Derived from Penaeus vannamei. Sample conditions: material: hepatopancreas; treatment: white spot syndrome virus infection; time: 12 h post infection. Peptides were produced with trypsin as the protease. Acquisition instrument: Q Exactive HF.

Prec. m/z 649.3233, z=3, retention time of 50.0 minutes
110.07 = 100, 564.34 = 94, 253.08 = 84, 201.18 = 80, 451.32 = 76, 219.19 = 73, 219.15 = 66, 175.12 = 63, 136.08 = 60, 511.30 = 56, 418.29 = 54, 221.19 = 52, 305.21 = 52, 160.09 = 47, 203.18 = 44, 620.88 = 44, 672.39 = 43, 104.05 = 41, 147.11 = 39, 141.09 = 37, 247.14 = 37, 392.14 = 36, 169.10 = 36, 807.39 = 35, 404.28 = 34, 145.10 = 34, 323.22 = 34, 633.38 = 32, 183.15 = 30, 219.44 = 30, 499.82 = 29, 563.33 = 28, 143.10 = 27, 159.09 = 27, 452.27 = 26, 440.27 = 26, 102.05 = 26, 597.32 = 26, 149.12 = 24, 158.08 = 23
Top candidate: [iTRAQ8plex]-GM[Oxidation]TSEEALEDFLQR
How sure: 0.60
Close rivals: n/a
Precursor neutral mass: 1944.948 Da
Ion assignments: 175.12 -> y1 | 563.33 -> y4 | 807.39 -> y6 | 102.05 -> Imm-E | 104.05 -> Imm-M